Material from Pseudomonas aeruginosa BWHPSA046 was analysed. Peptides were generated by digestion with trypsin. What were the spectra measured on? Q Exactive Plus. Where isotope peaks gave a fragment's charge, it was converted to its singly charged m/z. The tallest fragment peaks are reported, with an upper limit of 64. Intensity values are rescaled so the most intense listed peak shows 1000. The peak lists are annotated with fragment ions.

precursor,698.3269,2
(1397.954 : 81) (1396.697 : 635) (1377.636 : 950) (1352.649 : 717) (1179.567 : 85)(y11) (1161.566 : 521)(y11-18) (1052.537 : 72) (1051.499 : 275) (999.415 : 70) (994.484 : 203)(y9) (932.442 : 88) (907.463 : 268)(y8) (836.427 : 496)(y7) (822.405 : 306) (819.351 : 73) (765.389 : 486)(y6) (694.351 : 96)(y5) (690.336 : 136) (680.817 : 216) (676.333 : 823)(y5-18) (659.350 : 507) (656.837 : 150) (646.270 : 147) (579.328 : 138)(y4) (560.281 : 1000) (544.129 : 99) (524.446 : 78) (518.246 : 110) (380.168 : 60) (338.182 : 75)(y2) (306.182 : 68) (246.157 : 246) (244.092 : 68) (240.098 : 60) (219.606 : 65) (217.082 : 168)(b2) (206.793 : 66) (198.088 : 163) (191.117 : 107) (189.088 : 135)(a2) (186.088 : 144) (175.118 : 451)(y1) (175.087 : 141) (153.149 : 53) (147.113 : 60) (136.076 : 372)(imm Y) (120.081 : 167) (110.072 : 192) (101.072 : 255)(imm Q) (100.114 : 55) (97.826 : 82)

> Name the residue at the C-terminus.
Residue: arginine (R).

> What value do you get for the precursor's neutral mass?
By the relation M = (m/z − 1.00728) × 2, M is 1394.639 Da.

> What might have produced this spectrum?
SEQGSAAADQLYR
Estimated confidence: very high
Next best: none in contention

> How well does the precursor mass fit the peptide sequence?
Calculated m/z 698.3286 implies an error of -2.4 ppm.

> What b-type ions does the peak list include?
b2.

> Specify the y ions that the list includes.
y1, y2, y4, y5, y6, y7, y8, y9 and y11.

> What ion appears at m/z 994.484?
The peak at m/z 994.484 is the ion y9, which here means the last 9 residues (SAAADQLYR), charge 1+.